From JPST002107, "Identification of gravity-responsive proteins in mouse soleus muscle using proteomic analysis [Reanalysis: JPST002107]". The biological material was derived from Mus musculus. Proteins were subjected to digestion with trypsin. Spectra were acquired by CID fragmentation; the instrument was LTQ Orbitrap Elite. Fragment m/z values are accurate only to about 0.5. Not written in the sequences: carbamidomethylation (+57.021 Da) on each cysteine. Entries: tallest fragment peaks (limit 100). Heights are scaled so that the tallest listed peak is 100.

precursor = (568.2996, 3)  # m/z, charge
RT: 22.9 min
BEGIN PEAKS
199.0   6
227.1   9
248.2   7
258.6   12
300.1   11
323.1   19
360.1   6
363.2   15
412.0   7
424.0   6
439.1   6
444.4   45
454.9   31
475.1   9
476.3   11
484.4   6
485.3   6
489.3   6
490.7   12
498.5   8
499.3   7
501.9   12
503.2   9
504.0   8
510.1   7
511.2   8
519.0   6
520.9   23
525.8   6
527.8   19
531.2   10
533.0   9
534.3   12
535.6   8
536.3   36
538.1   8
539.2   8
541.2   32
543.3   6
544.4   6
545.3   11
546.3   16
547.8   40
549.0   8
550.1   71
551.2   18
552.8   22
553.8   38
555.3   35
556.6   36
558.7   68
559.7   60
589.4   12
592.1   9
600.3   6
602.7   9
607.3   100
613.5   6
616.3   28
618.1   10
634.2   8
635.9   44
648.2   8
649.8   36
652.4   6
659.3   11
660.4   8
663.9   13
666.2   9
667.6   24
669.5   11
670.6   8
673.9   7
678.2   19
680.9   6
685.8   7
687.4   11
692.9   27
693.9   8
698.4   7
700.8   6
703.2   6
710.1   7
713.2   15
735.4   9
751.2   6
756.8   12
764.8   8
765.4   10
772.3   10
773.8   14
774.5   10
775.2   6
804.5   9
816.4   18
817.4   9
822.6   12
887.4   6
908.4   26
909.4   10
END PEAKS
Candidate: RQTTTVELEERGQR (near certain)
Molecular formula: C68H119N25O26; Theoretical neutral mass: 1701.8758 Da; Mass error: +0.7 ppm; Backbone bonds with an ion: 5 of 13; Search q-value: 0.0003; Precursor neutral mass: 1701.877 Da
What each peak is: y3 (360.1) | y7 2+ (444.4) | y9 2+ (558.7) | y11 2+ or a6 (659.3) | b6-H2O (669.5) | b6 (687.4) | y12 2+ (710.1) | b13 2+ or y13-H2O 2+ (764.8) | b7 (816.4) | b7 isotope (817.4) | y7 (887.4)